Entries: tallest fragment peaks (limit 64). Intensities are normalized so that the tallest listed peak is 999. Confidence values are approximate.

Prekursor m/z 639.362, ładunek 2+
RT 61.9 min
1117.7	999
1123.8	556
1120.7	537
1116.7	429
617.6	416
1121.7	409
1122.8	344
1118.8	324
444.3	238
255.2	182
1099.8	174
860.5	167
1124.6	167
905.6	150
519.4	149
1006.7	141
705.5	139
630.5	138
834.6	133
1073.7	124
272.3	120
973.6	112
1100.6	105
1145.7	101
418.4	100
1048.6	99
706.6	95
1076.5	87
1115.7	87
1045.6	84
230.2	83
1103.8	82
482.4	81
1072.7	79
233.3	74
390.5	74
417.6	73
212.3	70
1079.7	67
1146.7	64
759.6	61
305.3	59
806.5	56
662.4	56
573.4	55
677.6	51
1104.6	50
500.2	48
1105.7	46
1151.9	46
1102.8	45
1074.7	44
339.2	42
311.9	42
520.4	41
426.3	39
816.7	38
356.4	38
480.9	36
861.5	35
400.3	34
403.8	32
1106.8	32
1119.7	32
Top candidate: (tmtpro)-LTWEATPR
Match confidence: 0.99
Next best: -
Calculated monoisotopic mass: 1276.7100 Da | Backbone bonds with an ion: 7 of 7 | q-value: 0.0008 | Order not fixed by the main ion series: none
Fragment ions: 255.2 y2-17, 272.3 y2, 390.5 a1, 418.4 b1, 426.3 y4-18, 444.3 y4, 519.4 b2, 520.4 b2 13C, 573.4 y5, 630.5 precursor-18^2, 677.6 a3, 705.5 b3, 816.7 b4-18, 834.6 b4, 860.5 y7, 861.5 y7 13C, 905.6 b5, 1006.7 b6, 1103.8 b7, 1104.6 b7 13C

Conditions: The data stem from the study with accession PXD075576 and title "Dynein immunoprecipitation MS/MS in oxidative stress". The biological source of the sample is Homo sapiens. The enzyme used for digestion was trypsin. Instrument: Orbitrap Eclipse; fragmentation: HCD. Fragment masses are of low resolution, good to about 0.5 m/z.